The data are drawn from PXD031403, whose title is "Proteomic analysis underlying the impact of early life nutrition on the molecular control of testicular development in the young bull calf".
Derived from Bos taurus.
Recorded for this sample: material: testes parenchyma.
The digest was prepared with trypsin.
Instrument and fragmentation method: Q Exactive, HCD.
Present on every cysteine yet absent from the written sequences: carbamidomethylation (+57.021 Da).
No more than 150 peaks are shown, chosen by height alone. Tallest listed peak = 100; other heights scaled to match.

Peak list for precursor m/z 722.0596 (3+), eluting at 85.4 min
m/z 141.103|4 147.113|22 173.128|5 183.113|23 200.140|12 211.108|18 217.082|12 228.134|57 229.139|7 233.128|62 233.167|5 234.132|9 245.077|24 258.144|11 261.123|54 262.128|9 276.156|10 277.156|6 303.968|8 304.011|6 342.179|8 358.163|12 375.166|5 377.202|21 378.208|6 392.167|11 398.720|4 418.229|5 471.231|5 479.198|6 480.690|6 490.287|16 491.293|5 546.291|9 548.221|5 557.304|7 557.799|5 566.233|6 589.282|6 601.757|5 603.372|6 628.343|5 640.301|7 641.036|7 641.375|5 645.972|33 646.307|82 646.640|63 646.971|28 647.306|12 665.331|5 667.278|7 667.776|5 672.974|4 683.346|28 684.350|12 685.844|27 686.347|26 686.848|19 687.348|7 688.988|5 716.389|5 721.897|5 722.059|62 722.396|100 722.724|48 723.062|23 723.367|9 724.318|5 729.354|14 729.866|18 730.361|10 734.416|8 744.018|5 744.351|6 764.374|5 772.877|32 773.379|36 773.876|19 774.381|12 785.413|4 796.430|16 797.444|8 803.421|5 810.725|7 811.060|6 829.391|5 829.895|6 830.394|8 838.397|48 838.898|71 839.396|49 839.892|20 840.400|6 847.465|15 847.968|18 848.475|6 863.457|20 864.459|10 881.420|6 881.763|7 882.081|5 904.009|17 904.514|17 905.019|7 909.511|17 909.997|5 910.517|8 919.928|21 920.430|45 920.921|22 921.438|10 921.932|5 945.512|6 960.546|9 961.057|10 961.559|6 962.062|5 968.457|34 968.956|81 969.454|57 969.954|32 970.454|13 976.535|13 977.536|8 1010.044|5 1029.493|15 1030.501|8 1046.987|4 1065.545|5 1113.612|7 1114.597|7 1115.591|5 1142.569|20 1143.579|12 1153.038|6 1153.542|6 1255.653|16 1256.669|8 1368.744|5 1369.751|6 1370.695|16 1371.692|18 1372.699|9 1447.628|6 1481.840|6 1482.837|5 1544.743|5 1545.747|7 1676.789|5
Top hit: DELLSARDEILLLHQAAEK
Probability correct: 0.99
Modified residues: none | Mass error: +1.6 ppm | Share of listed intensity explained: 27%
Annotated peaks:
y1	147.113
y2	276.156
y4	418.229
y5	546.291
y6	683.346
y6(2+)	342.179
y7	796.430
y7(2+)	398.720
y8	909.511
y15(2+)	847.465
y16(2+)	904.009
y17(2+)	960.546
b2	245.077
b3	358.163
b7	785.413
b9	1029.493
b10	1142.569
b11	1255.653
b12	1368.744
b13	1481.840
y2-H2O	258.144
y6-H2O	665.331
a2	217.082
prec-NH3(3+)	716.389
prec(3+)	722.059
y6 13C	684.350
prec(3+) 13C	722.396
prec(3+) 13C2	722.724
prec(3+) 13C3	723.062
y15(2+) 13C	847.968
y15(2+) 13C2	848.475
y16(2+) 13C	904.514
y16(2+) 13C2	905.019
y8 13C	910.517
b9 13C	1030.501
b10 13C	1143.579
b12 13C	1369.751
b13 13C	1482.837
Likely co-fragmented peptide: INPYMSSPCHIEMILTEK, 3+, precursor 721.68. Ions: b2 228.134, y3 377.202, y4 490.287, y5 603.372, y6 734.416, y7 863.457, y8 976.535, y13 1544.743